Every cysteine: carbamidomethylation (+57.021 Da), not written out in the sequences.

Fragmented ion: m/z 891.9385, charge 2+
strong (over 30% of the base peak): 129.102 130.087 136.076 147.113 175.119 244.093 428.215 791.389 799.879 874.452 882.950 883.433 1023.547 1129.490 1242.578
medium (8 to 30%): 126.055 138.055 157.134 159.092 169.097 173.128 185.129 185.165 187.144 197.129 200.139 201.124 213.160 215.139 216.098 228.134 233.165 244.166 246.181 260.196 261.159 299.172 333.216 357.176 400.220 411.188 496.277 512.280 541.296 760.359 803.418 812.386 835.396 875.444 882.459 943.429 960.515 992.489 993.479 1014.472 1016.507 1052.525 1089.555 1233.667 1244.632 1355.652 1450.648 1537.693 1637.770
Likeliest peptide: LANELLDAMNNTGASVK and a sodium ion in place of a proton (+21.982 Da), position not fixed by the fragments [fairly high]
Observed mass: 1781.862 Da
Fragment matches: y1-H2O 129.102, y1 147.113, precursor-NH3^2 883.433, y11 1129.490, y12 1242.578, y15^2 799.879, b7 791.389, y1-NH3 130.087, internal NE 244.093, b4 428.215, y13 1355.652, b3 299.172, internal NT 216.098, y10 992.489, b2 185.129, y16^2 835.396, y2 246.181, y3 333.216, b5 541.296, internal NEL 357.176, a2 157.134, b4-NH3 411.188, a4 400.220, b15 1537.693, b9 993.479, b14 1450.648

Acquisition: Proteolysis was carried out with trypsin.